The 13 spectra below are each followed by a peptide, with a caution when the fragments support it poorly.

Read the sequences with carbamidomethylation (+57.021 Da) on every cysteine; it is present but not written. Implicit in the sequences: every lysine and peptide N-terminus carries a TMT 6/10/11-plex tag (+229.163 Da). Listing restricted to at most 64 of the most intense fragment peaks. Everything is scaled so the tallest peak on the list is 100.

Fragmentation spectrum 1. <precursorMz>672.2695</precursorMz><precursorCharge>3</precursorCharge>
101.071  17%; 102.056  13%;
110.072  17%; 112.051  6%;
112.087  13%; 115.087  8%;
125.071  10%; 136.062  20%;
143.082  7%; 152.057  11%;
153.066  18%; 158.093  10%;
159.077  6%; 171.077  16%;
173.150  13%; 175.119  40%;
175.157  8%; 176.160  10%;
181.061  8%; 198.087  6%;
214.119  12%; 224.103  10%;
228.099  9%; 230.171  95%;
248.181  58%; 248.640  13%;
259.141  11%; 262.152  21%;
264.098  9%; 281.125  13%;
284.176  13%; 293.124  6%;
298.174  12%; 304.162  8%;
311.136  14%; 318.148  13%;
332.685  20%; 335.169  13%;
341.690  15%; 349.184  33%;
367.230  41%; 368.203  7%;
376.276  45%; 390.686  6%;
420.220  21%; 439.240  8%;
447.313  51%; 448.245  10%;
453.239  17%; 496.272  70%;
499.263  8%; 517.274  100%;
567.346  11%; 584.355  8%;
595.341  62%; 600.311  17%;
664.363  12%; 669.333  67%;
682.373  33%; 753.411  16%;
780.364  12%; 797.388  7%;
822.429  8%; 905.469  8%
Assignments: -
Sequences that fit: not identified

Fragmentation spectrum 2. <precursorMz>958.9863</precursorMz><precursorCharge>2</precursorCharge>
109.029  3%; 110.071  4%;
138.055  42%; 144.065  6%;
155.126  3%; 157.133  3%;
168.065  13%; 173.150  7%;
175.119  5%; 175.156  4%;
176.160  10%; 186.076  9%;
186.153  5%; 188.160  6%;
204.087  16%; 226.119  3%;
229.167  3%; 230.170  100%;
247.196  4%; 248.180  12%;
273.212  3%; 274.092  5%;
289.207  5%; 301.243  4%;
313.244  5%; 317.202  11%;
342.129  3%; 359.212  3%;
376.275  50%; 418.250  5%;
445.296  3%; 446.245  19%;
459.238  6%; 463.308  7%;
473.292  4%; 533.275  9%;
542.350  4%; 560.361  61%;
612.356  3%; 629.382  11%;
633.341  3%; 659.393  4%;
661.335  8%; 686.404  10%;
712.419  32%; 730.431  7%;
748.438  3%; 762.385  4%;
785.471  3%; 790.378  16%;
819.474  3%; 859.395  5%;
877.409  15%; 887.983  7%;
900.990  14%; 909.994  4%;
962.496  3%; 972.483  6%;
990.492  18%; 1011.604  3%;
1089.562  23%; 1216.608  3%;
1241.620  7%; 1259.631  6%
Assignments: y1 +K 376.275 | y2 +S 463.308 | y3 +P 560.361 | b1 +S 317.202 | b2 +E 446.245 | b3 +S 533.275 | b4 +Q 661.335 | b5 +E 790.378 | b6 +S 877.409 | b7 +L 990.492 | b8 +V 1089.562 | y2-H2O 445.296 | y3-H2O 542.350 | y4-H3PO4 629.382 | y5-H3PO4 730.431 | b6-H2O 859.395 | b7-H2O 972.483 | b10-H3PO4 1259.631 | a1 289.207 | a2 418.250 | a4 633.341 | a5 762.385 | a7 962.496 | precursor-H3PO4(2+) 909.994 | cleaved tag 230.170
Sequences that fit:
  SESQESLVTS(+79.97)PSK: 95%

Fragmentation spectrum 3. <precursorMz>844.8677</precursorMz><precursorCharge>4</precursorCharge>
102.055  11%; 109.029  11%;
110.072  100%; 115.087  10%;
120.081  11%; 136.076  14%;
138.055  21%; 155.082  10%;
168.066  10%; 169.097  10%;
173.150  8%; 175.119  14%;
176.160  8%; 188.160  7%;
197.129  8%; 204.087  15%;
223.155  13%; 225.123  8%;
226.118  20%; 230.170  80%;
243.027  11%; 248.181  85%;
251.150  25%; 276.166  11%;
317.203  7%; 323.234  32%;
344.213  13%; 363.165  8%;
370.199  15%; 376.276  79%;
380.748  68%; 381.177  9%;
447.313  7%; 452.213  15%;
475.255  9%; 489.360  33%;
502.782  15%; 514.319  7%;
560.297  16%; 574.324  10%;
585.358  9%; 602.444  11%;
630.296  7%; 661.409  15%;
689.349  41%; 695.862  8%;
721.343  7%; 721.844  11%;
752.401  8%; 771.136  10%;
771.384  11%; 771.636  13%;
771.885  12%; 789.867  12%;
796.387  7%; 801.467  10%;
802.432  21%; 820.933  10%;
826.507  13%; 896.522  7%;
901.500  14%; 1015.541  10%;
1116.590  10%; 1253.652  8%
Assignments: -
Sequences that fit: unidentified

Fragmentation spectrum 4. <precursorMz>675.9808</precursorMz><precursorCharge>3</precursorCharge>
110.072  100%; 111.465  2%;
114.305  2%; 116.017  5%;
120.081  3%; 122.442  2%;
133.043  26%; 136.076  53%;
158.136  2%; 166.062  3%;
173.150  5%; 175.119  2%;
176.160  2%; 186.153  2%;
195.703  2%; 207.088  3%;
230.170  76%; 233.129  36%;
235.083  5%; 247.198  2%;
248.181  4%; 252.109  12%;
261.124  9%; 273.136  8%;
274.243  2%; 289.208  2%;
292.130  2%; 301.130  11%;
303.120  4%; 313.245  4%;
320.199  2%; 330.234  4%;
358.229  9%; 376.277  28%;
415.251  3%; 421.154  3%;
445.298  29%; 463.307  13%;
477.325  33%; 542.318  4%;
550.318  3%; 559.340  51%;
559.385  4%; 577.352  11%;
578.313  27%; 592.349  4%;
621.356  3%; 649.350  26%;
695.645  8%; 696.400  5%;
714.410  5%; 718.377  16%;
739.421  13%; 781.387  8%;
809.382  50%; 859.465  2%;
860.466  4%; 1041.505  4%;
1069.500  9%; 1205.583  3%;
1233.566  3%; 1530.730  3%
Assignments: y1 +K 376.277 | b1 +Q 358.229 | b2 +G 415.251 | b3 +Y 578.313 | b4 +A 649.350 | b5 +C 809.382 | b7 +PY 1069.500 | y2-H3PO4 445.298 | y3-H3PO4 559.340 | y4-H3PO4 696.400 | y5-H3PO4 859.465 | a1 330.234 | a3 550.318 | a4 621.356 | a5 781.387 | a7 1041.505 | PY-CO internal 233.129 | HN internal 252.109 | PY internal 261.124 | YH-CO internal 273.136 | GYA internal 292.130 | YH internal 301.130 | CPY internal 421.154 | imm(H) 110.072 | imm(C(cam)) 133.043 | imm(Y) 136.076 | cleaved tag 230.170
Sequences that fit:
  QGYACPYYHNS(+79.97)K: 65%
  QGYACPYY(+79.97)HNSK: 20%
  QGYACPY(+79.97)YHNSK: 10%

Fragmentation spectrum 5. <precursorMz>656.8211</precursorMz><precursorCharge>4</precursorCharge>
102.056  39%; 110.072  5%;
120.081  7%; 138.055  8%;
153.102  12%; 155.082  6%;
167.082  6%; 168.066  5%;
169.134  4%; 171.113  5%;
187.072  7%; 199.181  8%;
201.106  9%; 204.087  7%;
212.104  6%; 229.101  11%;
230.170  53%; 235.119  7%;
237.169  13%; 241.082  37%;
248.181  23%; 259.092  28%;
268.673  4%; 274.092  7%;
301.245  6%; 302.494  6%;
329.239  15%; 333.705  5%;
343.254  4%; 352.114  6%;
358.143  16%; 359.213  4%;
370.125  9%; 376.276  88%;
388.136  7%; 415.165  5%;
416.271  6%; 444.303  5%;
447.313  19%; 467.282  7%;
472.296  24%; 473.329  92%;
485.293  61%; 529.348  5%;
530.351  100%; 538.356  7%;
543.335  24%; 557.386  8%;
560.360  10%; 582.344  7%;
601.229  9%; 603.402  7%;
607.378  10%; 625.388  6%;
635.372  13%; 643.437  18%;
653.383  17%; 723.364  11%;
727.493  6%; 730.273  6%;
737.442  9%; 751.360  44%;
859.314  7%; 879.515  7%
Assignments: -
Sequences that fit: not identified

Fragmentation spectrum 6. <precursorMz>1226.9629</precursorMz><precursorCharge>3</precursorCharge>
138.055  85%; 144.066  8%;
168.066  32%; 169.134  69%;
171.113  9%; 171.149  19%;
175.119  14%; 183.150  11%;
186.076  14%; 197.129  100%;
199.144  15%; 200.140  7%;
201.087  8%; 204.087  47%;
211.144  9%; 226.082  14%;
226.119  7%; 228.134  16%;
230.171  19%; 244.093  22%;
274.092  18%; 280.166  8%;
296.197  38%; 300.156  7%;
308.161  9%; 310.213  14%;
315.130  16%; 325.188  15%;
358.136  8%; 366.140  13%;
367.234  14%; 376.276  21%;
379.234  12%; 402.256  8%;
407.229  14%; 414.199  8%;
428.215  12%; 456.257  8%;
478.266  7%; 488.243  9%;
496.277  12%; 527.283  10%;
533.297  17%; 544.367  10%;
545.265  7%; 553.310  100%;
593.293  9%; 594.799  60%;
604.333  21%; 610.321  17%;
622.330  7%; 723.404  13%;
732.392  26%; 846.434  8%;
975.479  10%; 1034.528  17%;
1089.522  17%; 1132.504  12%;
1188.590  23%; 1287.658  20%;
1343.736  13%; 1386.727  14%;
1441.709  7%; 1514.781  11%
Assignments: -
Sequences that fit: no peptide assigned

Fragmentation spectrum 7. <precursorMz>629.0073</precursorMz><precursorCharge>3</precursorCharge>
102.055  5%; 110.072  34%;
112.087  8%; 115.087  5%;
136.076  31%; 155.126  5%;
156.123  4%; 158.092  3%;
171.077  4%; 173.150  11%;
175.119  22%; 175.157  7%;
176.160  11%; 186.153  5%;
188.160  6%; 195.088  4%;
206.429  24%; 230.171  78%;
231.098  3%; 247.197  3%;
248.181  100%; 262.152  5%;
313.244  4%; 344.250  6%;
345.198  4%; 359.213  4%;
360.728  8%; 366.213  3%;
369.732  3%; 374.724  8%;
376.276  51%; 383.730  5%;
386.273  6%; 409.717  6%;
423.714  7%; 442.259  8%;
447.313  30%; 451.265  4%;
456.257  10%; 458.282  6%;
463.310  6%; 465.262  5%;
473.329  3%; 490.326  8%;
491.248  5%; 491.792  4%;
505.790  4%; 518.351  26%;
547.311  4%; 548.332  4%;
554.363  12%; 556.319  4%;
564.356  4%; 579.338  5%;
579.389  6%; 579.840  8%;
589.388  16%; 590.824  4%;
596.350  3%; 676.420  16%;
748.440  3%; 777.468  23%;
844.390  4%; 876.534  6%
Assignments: y1 +K 376.276 | y2 +A 447.313 | y3 +A 518.351 | y4 +A 589.388 | y5 +S 676.420 | y6 +T 777.468 | y7 +V 876.534 | b1 +R 386.273 | b5(2+) 423.714 | b3-H3PO4 554.363 | b5-H3PO4 748.440 | b5-H3PO4(2+) 374.724 | b6-H3PO4(2+) 456.257 | b7-H3PO4(2+) 505.790 | b8-H3PO4(2+) 556.319 | precursor-H3PO4(3+) 596.350 | GH internal 195.088 | imm(H) 110.072 | imm(R-NH3) 112.087 | imm(Y) 136.076 | cleaved tag 230.171
Sequences that fit:
  RVS(+79.97)GHYVTSAAAK: 99%

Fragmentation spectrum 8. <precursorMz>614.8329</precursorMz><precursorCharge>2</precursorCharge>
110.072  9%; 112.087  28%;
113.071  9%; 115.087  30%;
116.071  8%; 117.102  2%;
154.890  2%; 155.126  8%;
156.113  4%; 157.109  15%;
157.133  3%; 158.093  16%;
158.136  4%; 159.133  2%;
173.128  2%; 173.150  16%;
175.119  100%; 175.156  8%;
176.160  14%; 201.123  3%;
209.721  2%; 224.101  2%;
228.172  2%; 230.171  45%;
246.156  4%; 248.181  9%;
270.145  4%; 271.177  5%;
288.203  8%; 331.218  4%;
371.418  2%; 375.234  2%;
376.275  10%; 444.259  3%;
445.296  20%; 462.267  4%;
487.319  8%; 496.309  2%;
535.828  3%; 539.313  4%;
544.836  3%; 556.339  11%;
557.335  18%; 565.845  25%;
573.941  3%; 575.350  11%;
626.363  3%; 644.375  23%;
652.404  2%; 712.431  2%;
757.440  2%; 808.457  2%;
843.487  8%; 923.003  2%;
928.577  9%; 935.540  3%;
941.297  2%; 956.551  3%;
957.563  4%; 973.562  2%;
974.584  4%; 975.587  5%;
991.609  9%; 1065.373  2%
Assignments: y1 +R 175.119 | y2 +L 288.203 | y3 +S 375.234 | y4 +S 462.267 | y5 +L 575.350 | b1 +T 331.218 | b2 +R 487.319 | y1-H2O 157.109 | y1-NH3 158.093 | y2-NH3 271.177 | y4-H2O 444.259 | y5-H2O 557.335 | y6-H3PO4 644.375 | b3-H3PO4 556.339 | b6-H3PO4 843.487 | precursor-H3PO4(2+) 565.845 | LS-CO internal 173.128 | LS internal 201.123 | imm(R-NH3) 112.087 | cleaved tag 230.171
Sequences that fit:
  TRS(+79.97)LSSLR: 95%

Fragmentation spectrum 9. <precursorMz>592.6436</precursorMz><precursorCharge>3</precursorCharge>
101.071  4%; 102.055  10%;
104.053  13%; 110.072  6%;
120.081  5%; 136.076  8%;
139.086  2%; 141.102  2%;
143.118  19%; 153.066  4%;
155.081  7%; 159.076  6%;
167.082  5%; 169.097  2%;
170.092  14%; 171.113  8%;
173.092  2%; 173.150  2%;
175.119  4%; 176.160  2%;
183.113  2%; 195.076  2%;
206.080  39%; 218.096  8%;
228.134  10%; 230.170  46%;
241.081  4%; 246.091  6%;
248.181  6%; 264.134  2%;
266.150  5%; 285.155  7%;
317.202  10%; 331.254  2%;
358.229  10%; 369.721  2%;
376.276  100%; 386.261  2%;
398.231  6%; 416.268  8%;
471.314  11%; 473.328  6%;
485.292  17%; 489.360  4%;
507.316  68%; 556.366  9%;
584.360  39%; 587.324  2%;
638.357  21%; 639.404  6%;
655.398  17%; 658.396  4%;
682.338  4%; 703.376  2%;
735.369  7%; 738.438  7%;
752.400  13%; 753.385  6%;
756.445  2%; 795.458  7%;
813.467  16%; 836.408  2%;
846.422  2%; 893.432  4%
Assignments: y1 +K 376.276 | y2 +M 507.316 | y3 +M 638.357 | y4 +N 752.400 | b1 +S 317.202 | b2 +V 416.268 | b4 +S(+79.97)V 682.338 | b3-H3PO4 485.292 | b4-H3PO4 584.360 | b5-H3PO4 655.398 | b5-H2O 735.369 | b6-H3PO4 756.445 | b6-H2O 836.408 | b7-H3PO4 813.467 | b7-H2O 893.432 | VA-CO internal 143.118 | AT-H2O internal 155.081 | TG internal 159.076 | VA internal 171.113 | AT internal 173.092 | NM-CO internal 218.096 | LN internal 228.134 | NM internal 246.091 | GLN internal 285.155 | imm(M) 104.053 | cleaved tag 230.170
Sequences that fit:
  SVS(+79.97)VATGLNMMK: 99%

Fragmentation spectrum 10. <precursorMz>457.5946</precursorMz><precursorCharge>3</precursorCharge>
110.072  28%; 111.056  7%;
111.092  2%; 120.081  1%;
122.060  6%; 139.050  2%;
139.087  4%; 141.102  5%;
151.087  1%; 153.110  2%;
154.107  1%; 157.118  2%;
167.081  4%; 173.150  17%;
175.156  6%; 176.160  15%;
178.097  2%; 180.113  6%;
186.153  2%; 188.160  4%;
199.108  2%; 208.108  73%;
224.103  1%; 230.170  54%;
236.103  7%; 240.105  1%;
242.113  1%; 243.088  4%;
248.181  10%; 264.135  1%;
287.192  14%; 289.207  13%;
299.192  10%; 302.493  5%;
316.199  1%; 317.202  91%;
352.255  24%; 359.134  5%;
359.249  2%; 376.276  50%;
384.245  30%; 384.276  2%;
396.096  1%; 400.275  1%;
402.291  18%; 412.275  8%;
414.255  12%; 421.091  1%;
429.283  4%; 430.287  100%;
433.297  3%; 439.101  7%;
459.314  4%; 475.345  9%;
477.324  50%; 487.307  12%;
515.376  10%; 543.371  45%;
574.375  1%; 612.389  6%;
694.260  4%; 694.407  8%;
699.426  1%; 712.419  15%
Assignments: y1 +K 376.276 | y2 +T 477.324 | y3 +P 574.375 | b1 +S 317.202 | b2 +L 430.287 | b3 +L 543.371 | y1-NH3 359.249 | y2-H2O 459.314 | b2-H2O 412.275 | b4-H2O 612.389 | b5-H3PO4 699.426 | a1 289.207 | a2 402.291 | a3 515.376 | PT internal 199.108 | cleaved tag 230.170
Sequences that fit:
  SLLSS(+79.97)PTK: 75%
  SLLS(+79.97)SPTK: 20%

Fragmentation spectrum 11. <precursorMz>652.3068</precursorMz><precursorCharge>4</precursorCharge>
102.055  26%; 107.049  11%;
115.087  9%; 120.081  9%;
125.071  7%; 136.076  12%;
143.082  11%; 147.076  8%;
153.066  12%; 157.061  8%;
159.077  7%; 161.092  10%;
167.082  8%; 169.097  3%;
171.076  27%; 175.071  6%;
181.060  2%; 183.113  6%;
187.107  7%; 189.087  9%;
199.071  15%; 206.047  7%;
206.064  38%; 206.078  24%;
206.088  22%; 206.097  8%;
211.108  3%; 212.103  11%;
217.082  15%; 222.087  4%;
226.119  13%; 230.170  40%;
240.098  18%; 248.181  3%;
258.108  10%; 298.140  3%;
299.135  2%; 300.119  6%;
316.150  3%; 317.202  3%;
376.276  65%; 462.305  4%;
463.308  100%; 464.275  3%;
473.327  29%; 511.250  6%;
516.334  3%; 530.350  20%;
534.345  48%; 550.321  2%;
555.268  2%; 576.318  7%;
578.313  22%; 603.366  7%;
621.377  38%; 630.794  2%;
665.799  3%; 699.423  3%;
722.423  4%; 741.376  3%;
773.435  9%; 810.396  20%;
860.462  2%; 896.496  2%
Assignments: -
Sequences that fit: none found

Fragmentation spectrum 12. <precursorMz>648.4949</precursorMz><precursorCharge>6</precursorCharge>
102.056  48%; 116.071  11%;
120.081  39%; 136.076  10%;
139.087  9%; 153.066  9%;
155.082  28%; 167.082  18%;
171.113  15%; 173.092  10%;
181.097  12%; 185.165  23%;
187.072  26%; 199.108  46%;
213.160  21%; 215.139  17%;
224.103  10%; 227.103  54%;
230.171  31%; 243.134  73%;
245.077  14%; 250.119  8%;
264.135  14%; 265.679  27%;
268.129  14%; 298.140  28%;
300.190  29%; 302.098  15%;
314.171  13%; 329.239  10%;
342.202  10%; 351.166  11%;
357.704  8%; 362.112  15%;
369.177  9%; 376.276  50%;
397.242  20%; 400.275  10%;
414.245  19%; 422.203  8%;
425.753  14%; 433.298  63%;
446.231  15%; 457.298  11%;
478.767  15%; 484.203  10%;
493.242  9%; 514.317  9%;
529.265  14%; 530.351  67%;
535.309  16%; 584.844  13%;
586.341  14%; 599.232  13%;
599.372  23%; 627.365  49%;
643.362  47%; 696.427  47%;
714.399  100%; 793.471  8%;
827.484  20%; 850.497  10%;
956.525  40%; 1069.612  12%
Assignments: -
Sequences that fit: no reliable match

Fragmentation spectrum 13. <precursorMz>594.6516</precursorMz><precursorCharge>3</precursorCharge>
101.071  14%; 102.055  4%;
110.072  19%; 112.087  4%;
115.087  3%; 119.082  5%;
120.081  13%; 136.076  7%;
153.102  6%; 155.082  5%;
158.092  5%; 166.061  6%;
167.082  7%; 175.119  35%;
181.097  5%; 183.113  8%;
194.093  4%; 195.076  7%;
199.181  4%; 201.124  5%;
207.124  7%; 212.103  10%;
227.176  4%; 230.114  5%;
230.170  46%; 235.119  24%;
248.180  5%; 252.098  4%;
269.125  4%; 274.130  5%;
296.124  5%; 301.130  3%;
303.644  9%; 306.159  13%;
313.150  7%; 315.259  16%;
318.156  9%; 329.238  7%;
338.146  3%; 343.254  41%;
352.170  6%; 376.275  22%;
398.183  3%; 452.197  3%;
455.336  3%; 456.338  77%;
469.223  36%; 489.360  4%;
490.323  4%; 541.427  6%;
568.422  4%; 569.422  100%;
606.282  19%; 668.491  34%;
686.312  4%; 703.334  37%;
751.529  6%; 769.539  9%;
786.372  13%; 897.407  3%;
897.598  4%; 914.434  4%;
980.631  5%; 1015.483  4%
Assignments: y1 +R 175.119 | y2 +M 306.159 | y3 +Y 469.223 | y4 +H 606.282 | y4(2+) 303.644 | y5 +P 703.334 | y5(2+) 352.170 | b1 +I 343.254 | b2 +L 456.338 | b3 +I 569.422 | b4 +V 668.491 | b5 +T 769.539 | b6 +Q 897.598 | y1-NH3 158.092 | y3-NH3 452.197 | y5-NH3 686.312 | y6-H3PO4 786.372 | y7-H3PO4 914.434 | y8-H3PO4 1015.483 | b5-H2O 751.529 | b7-H3PO4 980.631 | a1 315.259 | a3 541.427 | VT-H2O internal 183.113 | LI-CO internal 199.181 | VT internal 201.124 | PH-CO internal 207.124 | TQ-H2O internal 212.103 | LI internal 227.176 | TQ internal 230.114 | PH internal 235.119 | HY internal 301.130 | PHY internal 398.183 | imm(Q) 101.071 | imm(H) 110.072 | imm(R-NH3) 112.087 | imm(Y) 136.076 | cleaved tag 230.170
Sequences that fit:
  ILIVTQT(+79.97)PHYMR via the M+1 peak: 99%

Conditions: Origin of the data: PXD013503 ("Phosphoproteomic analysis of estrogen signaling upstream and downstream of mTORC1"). The sample was taken from Homo sapiens. Note that the instrument was Q Exactive.